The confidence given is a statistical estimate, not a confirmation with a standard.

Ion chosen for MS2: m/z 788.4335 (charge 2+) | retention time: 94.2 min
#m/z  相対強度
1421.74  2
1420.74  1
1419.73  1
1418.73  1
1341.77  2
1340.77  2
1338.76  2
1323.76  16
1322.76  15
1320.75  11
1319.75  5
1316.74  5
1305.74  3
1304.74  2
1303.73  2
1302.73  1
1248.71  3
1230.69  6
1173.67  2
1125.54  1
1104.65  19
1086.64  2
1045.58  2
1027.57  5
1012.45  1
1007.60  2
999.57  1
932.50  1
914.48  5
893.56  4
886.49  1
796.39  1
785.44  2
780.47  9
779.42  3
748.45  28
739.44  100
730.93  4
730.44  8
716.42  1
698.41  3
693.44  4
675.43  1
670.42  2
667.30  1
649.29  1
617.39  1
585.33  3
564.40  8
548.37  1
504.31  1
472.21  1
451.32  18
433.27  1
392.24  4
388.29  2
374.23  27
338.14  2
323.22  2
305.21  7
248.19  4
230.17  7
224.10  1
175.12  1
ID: [+304.2071]-S[+79.9663]PNLSEIK[+304.2071] - confident, 99%
Molecular formula: C54[13C]14H117N12[15N]4O23P; Error: -2.6 ppm; Cleavages seen: 7 of 7; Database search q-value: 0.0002; Observed mass: 1574.852 Da; Order taken from the database: none
Peak annotations: 305.21: cleaved tag; 451.32: y1; 472.21: b1; 504.31: y6 2+; 564.40: y2; 585.33: b3-H3PO4; 675.43: y3-H2O; 693.44: y3; 698.41: b4-H3PO4; 739.44: parent-H3PO4 2+; 779.42: parent-H2O 2+; 780.47: y4; 785.44: b5-H3PO4; 796.39: b4; 893.56: y5; 914.48: b6-H3PO4; 1007.60: y6; 1012.45: b6; 1027.57: b7-H3PO4; 1086.64: y7-H2O; 1104.65: y7; 1125.54: b7

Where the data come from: Recorded for this sample: fraction: 7. Proteolysis: trypsin. Ion dissociation was performed by HCD.